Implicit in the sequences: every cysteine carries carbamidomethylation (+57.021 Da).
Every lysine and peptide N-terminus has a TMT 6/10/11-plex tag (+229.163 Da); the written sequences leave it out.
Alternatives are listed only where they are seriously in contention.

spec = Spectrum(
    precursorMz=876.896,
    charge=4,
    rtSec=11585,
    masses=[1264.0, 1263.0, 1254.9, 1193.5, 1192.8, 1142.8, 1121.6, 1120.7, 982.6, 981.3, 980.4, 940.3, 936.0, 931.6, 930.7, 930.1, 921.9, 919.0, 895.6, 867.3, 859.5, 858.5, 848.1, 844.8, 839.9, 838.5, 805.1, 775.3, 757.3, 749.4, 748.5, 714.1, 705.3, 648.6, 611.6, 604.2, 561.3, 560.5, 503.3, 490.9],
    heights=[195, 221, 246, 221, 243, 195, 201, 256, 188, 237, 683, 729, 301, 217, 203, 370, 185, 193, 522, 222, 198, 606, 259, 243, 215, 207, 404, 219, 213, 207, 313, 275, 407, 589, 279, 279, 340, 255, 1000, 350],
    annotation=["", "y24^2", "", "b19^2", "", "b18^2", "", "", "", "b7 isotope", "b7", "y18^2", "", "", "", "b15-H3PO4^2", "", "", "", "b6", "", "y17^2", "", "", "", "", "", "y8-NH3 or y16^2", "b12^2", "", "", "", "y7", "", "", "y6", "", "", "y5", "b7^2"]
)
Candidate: SGSEYNLPAFMSLYS[+79.9663]PTETPSGSSTTPSSGR
Probability: 50%
Other possibilities: SGSEYNLPAFMSLYSPTET[+79.9663]PSGSSTTPSSGR - 20%; SGSEYNLPAFMSLYSPT[+79.9663]ETPSGSSTTPSSGR - 10%; SGSEYNLPAFMS[+79.9663]LYSPTETPSGSSTTPSSGR - 5%; other - 15%
The site of the modification is ambiguous.
From protein: Protein bassoon (Bsn, O88737)
Residues: 1159-1189
Organism: Mus musculus

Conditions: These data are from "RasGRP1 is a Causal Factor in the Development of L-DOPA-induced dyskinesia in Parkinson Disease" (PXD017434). The sample was taken from Mus musculus. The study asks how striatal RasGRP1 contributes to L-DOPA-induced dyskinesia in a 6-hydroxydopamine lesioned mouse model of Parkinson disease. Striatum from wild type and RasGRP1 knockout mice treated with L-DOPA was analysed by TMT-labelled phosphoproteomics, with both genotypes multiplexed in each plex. Conditions of this sample: material: striatum; treatment: L-DOPA; extract: phosphopeptide enrichment (Fe-NTA). The digest was prepared with trypsin. MS instrument: Orbitrap Fusion | fragmentation: CID. Fragment m/z values are accurate only to about 0.5.